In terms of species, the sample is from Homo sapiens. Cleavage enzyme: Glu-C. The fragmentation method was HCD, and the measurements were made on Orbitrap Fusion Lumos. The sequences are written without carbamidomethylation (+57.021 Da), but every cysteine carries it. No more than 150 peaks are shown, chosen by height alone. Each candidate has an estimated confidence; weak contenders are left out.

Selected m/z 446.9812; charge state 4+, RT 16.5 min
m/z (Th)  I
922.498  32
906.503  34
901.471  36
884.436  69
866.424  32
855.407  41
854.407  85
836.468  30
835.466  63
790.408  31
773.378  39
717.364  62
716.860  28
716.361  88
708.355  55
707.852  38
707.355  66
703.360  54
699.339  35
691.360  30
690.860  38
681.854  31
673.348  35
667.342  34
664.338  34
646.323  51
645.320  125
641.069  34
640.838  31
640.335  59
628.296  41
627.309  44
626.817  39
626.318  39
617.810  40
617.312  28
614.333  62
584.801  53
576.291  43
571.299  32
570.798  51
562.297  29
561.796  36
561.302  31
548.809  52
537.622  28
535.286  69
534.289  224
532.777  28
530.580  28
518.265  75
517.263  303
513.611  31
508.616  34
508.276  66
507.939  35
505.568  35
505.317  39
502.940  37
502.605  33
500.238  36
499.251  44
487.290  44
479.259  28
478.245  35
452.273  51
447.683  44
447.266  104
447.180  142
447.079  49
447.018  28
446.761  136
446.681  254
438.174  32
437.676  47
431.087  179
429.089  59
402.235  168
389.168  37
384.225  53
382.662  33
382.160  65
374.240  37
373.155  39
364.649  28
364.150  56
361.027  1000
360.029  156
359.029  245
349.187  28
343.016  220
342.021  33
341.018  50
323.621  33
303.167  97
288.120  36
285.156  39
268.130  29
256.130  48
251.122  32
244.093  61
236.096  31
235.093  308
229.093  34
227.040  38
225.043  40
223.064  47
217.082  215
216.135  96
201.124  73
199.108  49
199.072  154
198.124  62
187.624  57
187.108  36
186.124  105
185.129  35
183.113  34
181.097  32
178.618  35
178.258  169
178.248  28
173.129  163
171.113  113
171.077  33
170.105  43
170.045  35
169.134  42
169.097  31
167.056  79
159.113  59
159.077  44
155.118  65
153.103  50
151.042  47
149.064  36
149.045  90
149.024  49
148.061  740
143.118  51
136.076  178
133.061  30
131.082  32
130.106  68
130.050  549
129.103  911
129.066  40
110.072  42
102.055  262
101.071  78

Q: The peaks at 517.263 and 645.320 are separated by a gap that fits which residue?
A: The two peaks differ by 128.057; this matches glutamine (Q), residue mass 128.059.

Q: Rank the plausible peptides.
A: KSSVDQAGKYSKTVASE - near certain, 99%

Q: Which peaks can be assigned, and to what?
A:
  101.071 imm(Q)
  102.055 imm(E)
  130.050 y1-H2O
  136.076 imm(Y)
  148.061 y1
  149.064 y1 iso1
  198.124 b2-H2O
  199.108 b2-NH3
  216.135 b2
  217.082 y2-H2O
  235.093 y2
  236.096 y2 iso1
  285.156 b3-H2O
  288.120 y3-H2O
  303.167 b3
  349.187 internal GKY
  374.240 a4
  384.225 b4-H2O
  389.168 internal SSVD
  402.235 b4
  499.251 b5-H2O
  500.238 b5-NH3
  517.263 b5
  518.265 b5 iso1
  532.777 b10 2+
  561.796 y11-H2O 2+
  562.297 y11-H2O 2+ iso1
  570.798 y11 2+
  571.299 y11 2+ iso1
  576.291 b11 2+
  617.312 y6-NH3
  626.318 y12-NH3 2+
  626.817 y12-NH3 2+ iso1
  627.309 b6-H2O
  628.296 b6-NH3
  640.335 b12 2+
  640.838 b12 2+ iso1
  645.320 b6
  646.323 b6 iso1
  681.854 b13-H2O 2+
  690.860 b13 2+
  691.360 b13 2+ iso1
  703.360 y7-H2O
  716.361 b7
  717.364 b7 iso1
  773.378 b8
  866.424 y8-H2O
  884.436 y8
  901.471 b9

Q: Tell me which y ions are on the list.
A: y1, y2, y8 and y11.

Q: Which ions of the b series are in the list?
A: b2, b3, b4, b5, b6, b7, b8, b9, b10, b11, b12 and b13.